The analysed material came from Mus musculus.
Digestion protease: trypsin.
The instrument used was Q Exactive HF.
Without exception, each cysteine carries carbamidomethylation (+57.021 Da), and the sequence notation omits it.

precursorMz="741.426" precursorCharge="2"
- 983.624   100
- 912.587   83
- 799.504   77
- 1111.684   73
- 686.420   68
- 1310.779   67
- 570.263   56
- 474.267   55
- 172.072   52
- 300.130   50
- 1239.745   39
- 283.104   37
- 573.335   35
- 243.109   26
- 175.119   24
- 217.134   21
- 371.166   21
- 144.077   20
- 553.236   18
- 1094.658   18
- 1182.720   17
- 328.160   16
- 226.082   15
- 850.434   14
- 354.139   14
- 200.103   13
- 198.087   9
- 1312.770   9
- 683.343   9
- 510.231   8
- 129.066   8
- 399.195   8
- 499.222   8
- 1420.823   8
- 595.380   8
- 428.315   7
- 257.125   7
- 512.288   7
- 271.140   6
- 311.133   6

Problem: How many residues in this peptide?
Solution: The peptide has 14 residues.

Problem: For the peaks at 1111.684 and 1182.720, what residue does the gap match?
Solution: Here the gap is 71.036, a match for alanine (A) with its residue mass of 71.037.

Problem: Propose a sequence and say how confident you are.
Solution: (carb)-QAGAQALILVGLER (85%) / another sequence or form (15%)

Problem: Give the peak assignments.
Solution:
ion	m/z
int(AG)	129.066
a(1)	144.077
b(1)	172.072
y(1)	175.119
int(AQ)	200.103
b(2)-NH3	226.082
b(2)	243.109
int(GAQ)	257.125
int(AQA)	271.140
b(3)-NH3	283.104
b(3)	300.130
int(AGAQ)	328.160
b(4)-NH3	354.139
b(4)	371.166
y(4)	474.267
b(5)	499.222
b(6)-NH3	553.236
b(6)	570.263
y(5)	573.335
b(7)	683.343
y(6)	686.420
y(7)	799.504
y(8)	912.587
y(9)	983.624
y(10)-NH3	1094.658
y(10)	1111.684
y(11)	1182.720
y(12)	1239.745
y(13)	1310.779

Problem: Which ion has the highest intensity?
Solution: m/z 983.624 is identified as y(9), representing the last 9 residues (ALILVGLER), charge 1+.

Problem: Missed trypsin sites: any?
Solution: Missed sites: 0.